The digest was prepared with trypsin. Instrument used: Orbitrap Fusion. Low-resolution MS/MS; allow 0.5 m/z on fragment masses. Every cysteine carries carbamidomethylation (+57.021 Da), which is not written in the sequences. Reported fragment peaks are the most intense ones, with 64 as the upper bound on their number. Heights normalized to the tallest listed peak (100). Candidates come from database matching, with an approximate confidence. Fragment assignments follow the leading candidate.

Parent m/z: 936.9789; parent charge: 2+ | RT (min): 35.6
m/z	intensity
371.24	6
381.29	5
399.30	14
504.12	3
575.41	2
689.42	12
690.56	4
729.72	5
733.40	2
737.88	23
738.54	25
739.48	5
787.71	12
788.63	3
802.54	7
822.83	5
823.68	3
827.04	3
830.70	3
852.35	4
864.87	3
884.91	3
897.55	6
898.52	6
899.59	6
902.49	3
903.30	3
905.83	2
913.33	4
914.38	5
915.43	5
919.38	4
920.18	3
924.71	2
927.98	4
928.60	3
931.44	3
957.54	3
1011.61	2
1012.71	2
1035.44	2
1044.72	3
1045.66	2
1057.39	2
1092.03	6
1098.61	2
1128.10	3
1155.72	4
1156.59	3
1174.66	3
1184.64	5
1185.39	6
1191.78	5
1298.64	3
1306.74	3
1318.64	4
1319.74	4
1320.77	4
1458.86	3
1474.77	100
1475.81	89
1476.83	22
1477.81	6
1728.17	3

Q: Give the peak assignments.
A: 1474.77: y13 | 1475.81: y13 iso1 | 737.88: y13^2+ | 399.30: b4 | 787.71: y14^2+ | 689.42: y6 | 802.54: y7 | 371.24: a4 | 1184.64: b11 | 381.29: b4-H2O | 1191.78: y10 | 690.56: y6 iso1 | 1044.72: y9 | 1306.74: y11 | 931.44: y8 | 1174.66: y10-NH3 | 1298.64: b12 | 1045.66: y9 iso1 | 575.41: y5

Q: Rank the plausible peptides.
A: EVAVPADFIEINAGNWK, probability 99%

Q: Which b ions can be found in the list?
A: b4, b11 and b12.

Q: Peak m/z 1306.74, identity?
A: Peak m/z 1306.74 -> y11: the last 11 residues (DFIEINAGNWK), charge 1+.

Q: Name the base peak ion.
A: m/z 1474.77 is due to y13, that is, the last 13 residues (PADFIEINAGNWK), charge 1+.

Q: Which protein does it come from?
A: Lipoprotein (B2M23_05380, A0AAC9W2G3), residues 56 to 72.